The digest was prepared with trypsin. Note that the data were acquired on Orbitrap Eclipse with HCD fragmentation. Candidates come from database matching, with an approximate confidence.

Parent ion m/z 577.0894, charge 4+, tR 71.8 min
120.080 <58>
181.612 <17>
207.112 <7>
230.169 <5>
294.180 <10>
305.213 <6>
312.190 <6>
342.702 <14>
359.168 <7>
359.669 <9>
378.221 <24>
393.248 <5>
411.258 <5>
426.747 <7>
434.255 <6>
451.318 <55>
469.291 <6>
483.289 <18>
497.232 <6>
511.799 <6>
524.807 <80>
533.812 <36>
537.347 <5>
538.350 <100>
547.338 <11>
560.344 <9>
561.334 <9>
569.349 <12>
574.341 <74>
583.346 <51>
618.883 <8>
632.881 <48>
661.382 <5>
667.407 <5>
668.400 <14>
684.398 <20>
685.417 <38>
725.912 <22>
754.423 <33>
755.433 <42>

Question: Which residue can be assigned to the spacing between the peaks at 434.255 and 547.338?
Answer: The gap comes to 113.083. The residue that fits is leucine or isoleucine (L/I), residue mass 113.084.

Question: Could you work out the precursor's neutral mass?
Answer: Subtract 1.00728 from the m/z and multiply the result by 4: 2304.328 Da.

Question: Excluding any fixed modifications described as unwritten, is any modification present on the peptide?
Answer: Yes, it bears a TMTpro tag on the N-terminus and a TMTpro tag on K16.

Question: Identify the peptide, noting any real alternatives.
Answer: [+304.2071]-ELHAPLTVVADGLFSK[+304.2071] (firm)

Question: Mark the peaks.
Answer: 120.080 = imm F | 294.180 = int PLT-H2O | 305.213 = intact tag | 312.190 = int PLT | 342.702 = b3++ | 378.221 = b4++ | 411.258 = int PLTV | 426.747 = b5++ | 434.255 = b1 | 451.318 = y1 | 483.289 = b6++ | 524.807 = b7-H2O++ | 533.812 = b7++ | 538.350 = y2 | 547.338 = b2 | 574.341 = b8-H2O++ | 583.346 = b8++ | 632.881 = b9++ | 667.407 = y3-H2O | 668.400 = b10++ | 684.398 = b3 | 685.417 = y3 | 725.912 = b11++ | 754.423 = b12++ | 755.433 = b4

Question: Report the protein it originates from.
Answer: Squalene monooxygenase (SQLE, Q14534), residues 275 to 290.